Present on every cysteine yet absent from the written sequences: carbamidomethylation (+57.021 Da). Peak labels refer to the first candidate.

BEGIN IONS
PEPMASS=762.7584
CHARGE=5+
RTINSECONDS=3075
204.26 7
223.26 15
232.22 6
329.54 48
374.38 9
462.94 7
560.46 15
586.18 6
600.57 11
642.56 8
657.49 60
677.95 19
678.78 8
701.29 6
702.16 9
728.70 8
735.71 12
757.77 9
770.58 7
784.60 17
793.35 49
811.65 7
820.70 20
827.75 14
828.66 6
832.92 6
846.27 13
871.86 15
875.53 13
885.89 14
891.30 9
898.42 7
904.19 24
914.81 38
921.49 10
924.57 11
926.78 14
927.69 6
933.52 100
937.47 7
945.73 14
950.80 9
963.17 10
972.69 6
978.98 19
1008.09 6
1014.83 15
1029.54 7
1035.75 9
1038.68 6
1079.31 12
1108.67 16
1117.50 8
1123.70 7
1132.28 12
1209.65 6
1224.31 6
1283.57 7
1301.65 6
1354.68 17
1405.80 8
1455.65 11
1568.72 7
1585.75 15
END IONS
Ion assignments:
204.26,a2
232.22,b2
329.54,y5^2+ or b3
374.38,y3
462.94,y8^2+
560.46,y4
657.49,y5
677.95,b19^3+
770.58,y6
793.35,b14^2+
827.75,y7
828.66,y7 M+1
885.89,b16^2+
924.57,y8
963.17,b27^3+
972.69,b18^2+
1108.67,y10
1123.70,b10
1209.65,y11
1585.75,b14
Best match: CAPEVTKAEHYDLAPSSSSSSVCHTPSPGLPWAQR
Chance of being right: 99%
Mods: only the fixed ones; Molecular formula: C163H249N47O55S2; Calculated monoisotopic mass: 3808.7574 Da; Backbone bonds with an ion: 14 of 34; Protein's organism: Pogona vitticeps; Order not fixed by the main ion series: C1-A2, P3-H10, Y11-A14, P15-S16, S20-H24, P26-S27, A33-R35

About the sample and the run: Material from Pogona vitticeps was analysed. Tissue homogenized in RIPA buffer with protease inhibitors, trypsin digestion, nanoLC C18 60 min gradient, Orbitrap Fusion Lumos positive DDA, HCD with ion-trap MS2, label-free quantification, Mascot search. The proteins underwent trypsin digestion. Which instrument? Orbitrap Fusion Lumos. The fragment scans are low resolution (about ±0.5 m/z).